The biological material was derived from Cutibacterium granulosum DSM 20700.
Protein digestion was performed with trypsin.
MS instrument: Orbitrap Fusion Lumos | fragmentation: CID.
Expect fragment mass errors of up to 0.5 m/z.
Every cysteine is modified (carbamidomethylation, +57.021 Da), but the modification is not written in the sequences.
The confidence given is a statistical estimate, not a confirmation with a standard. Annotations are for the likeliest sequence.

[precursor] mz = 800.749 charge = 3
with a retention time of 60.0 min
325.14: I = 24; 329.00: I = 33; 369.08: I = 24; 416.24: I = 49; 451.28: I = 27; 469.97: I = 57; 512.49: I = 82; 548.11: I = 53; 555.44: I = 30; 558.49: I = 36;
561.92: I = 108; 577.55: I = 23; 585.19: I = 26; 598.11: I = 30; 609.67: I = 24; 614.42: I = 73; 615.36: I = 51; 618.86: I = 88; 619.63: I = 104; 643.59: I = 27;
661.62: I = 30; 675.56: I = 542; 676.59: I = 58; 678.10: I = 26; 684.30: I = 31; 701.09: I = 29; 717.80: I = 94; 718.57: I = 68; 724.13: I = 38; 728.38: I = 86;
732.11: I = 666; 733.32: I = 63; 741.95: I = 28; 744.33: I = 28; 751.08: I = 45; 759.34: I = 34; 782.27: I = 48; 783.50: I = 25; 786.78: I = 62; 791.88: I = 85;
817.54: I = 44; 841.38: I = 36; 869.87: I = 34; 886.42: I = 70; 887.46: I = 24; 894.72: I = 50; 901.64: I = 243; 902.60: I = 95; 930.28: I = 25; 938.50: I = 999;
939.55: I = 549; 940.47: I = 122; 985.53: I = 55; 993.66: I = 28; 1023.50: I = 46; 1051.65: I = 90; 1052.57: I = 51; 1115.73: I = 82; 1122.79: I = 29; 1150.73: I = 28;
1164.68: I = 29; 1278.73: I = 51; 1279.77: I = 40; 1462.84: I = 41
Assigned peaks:
ion	m/z
y4	416.24
y6	614.42
y7	728.38
y8	841.38
y9	938.50
y10	1051.65
y11	1164.68
y12	1278.73
y20++	1122.79
b7	886.42
b8	1023.50
b8++	512.49
b9++	561.92
b10++	618.86
b11++	675.56
b12	1462.84
b12++	732.11
b7 M+1	887.46
y9 M+1	939.55
y10 M+1	1052.57
y12 M+1	1279.77
Candidate: RGDWNWAHVNLIPLNPTPGSR [near certain, 99%]
Chemical formula: C108H162N34O29 | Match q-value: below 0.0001 | Residues whose order the peaks leave open: G2-A7, P16-T17, P18-R21